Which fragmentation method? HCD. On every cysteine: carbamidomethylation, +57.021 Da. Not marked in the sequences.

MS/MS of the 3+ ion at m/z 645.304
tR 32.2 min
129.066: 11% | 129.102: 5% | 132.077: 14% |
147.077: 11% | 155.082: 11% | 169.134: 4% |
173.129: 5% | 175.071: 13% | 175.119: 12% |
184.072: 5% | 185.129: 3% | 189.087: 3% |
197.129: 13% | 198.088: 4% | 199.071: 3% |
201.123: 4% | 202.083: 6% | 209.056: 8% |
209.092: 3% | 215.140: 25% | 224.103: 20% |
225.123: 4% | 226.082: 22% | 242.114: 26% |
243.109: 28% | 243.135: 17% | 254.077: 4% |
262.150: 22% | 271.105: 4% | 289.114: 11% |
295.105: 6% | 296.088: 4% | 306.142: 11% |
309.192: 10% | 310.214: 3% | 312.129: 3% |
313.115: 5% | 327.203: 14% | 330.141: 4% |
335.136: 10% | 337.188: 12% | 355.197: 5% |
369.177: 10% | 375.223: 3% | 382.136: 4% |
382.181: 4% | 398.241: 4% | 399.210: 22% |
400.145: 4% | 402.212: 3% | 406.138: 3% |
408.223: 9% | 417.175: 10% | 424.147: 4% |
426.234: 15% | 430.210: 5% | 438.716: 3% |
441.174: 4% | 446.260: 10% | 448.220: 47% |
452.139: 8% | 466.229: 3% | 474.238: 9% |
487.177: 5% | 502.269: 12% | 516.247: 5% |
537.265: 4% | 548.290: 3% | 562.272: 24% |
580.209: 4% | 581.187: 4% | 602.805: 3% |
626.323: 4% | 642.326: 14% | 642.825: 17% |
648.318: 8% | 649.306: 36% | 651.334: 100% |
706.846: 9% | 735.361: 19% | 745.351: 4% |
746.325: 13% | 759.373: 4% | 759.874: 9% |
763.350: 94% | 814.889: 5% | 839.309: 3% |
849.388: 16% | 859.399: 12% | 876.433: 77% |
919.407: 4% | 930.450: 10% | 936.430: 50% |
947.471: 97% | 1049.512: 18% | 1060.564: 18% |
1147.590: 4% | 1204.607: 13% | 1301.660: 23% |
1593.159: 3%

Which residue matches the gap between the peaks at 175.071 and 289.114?
The separation is 114.043, consistent with asparagine (N) at residue mass 114.043.

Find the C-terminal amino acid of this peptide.
Arginine (R).

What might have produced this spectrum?
SSNQSEPGSIALNSYHSR, 0.99

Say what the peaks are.
- 147.077: a2
- 155.082: int. PG
- 173.129: int. SI-28
- 175.071: b2
- 175.119: y1
- 184.072: int. SN-18
- 185.129: int. IA
- 201.123: int. SI
- 202.083: int. SN
- 224.103: int. PGS-18
- 242.114: int. PGS
- 243.109: int. NQ
- 262.150: y2
- 271.105: b3-18
- 289.114: b3
- 312.129: int. SNQ-18
- 330.141: int. SNQ
- 355.197: int. PGSI
- 382.181: y6(2+)
- 399.210: y3
- 400.145: b4-17
- 417.175: b4
- 426.234: int. PGSIA
- 430.210: y7-17(2+)
- 438.716: y7(2+)
- 474.238: y8(2+)
- 487.177: b5-17
- 562.272: y4
- 602.805: y11(2+)
- 642.326: y12-18(2+)
- 642.825: y12-17(2+)
- 649.306: y5
- 651.334: y12(2+)
- 706.846: y13-18(2+)
- 746.325: y6-17
- 759.373: y14(2+)
- 763.350: y6
- 814.889: y15-17(2+)
- 859.399: y7-17
- 876.433: y7
- 930.450: y8-17
- 947.471: y8
- 1060.564: y9
- 1147.590: y10
- 1204.607: y11
- 1301.660: y12

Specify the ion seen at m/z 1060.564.
The ion y9 gives the peak at m/z 1060.564; it corresponds to the last 9 residues (IALNSYHSR), charge 1+.

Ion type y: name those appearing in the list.
y1, y2, y3, y4, y5, y6, y7, y8, y9, y10, y11, y12 and y14.